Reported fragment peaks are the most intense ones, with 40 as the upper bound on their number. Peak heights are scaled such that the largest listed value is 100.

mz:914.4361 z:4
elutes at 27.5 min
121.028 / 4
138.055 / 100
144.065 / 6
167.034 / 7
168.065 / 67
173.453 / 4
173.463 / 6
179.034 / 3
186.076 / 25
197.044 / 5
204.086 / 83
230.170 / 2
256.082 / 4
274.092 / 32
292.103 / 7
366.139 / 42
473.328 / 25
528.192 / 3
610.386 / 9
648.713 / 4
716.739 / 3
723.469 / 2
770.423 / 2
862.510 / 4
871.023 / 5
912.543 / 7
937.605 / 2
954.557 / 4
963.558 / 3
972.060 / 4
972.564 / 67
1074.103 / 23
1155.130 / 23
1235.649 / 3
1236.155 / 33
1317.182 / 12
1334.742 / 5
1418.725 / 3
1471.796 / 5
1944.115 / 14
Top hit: (tmt)-AEFN(HexNAc4Hex5NeuAc1)ITLIHPK(tmt)
Confidence: high, 90%
Mods: a TMT 6/10/11-plex tag on the N-terminus, an N-glycan of composition HexNAc4Hex5NeuAc1 on N4 and a TMT 6/10/11-plex tag on K11
Molecular formula: C149[13C]8H254N22[15N]2O73
Taxon: Homo sapiens
Measured neutral mass: 3653.715 Da
Peak assignments: HexNAc fragment (138.055), HexNAc (204.086), Y1++ (972.564), HexNAc-2H2O (168.065), HexHexNAc (366.139), Y4++ (1236.155), NeuAc-H2O (274.092), y2 (473.328), HexNAc-H2O (186.076), Y2++ (1074.103), Y3++ (1155.130), Y1 (1944.115), Y5++ (1317.182), y3 (610.386), NeuAc (292.103), HexNAc fragment (144.065), Y0++ (871.023), Y1+++ (648.713), Hex2HexNAc (528.192), Y3+++ (770.423), y4 (723.469), y6 (937.605), cleaved tag (230.170)

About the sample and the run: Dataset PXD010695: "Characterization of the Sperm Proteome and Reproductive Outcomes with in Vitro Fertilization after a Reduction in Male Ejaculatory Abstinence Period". The sample is from Homo sapiens. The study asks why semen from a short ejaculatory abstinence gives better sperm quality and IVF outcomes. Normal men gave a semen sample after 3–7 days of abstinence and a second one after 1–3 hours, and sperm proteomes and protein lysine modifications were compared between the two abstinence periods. Conditions of this sample: material: sperm from semen; clinical group: normal. The protein sample was treated with trypsin for digestion. MS/MS on Orbitrap Fusion, fragmentation by HCD.